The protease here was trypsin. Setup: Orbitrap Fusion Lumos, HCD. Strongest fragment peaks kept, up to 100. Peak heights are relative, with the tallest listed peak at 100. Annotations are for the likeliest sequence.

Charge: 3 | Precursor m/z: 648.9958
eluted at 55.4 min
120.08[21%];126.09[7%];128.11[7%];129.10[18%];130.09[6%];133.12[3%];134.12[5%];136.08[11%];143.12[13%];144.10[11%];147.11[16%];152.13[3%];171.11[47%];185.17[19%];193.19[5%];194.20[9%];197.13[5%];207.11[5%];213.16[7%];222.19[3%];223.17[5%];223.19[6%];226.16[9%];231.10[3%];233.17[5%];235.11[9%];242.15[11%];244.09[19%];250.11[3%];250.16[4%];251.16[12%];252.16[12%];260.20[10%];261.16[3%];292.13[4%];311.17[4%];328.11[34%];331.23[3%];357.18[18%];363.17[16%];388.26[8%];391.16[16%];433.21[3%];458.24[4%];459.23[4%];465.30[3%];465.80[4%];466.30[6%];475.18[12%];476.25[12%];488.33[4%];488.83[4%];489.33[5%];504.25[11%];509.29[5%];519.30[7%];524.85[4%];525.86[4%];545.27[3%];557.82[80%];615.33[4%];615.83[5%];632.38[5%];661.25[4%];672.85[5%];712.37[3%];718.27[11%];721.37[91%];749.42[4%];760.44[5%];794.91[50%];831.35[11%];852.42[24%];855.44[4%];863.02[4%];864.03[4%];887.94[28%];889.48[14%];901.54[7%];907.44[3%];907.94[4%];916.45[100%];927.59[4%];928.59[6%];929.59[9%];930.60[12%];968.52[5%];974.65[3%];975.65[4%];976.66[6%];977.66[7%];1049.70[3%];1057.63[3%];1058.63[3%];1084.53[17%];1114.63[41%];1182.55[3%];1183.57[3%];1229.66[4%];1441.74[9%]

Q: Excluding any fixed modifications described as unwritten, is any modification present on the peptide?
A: No, none to report.

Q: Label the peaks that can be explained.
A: 120.08 (F immonium), 129.10 (y1-H2O), 130.09 (y1-NH3), 143.12 (a2), 147.11 (y1), 171.11 (b2), 226.16 (internal-PK), 242.15 (b3), 244.09 (internal-GAD), 260.20 (y2), 328.11 (internal-PDD), 331.23 (y3), 357.18 (b4), 388.26 (y4), 391.16 (internal-GADF), 475.18 (internal-DFPD), 476.25 (a5), 504.25 (b5), 509.29 (y9²⁺), 519.30 (y5), 557.82 (y10²⁺), 615.33 (y11²⁺), 615.83 (y11²⁺ isotope), 632.38 (y6), 672.85 (y12²⁺), 712.37 (y13-H2O²⁺), 721.37 (y13²⁺), 760.44 (y7), 794.91 (y14²⁺), 831.35 (b8), 852.42 (y15²⁺), 887.94 (y16²⁺), 889.48 (y8), 907.44 (y17-H2O²⁺), 907.94 (y17-NH3²⁺), 916.45 (y17²⁺), 1114.63 (y10), 1229.66 (y11), 1441.74 (y13)

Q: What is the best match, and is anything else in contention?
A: IGADFPDDPKEQLMGAIK
Confidence: 99%
Also possible: none close

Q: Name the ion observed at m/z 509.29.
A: Peak m/z 509.29 -> y9²⁺: the last 9 residues (KEQLMGAIK), charge 2+.

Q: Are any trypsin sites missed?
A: Yes, 1; the enzyme did not cut after K10.

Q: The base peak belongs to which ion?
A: Peak m/z 916.45 -> y17²⁺: the last 17 residues (GADFPDDPKEQLMGAIK), charge 2+.

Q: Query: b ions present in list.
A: b2, b3, b4, b5 and b8.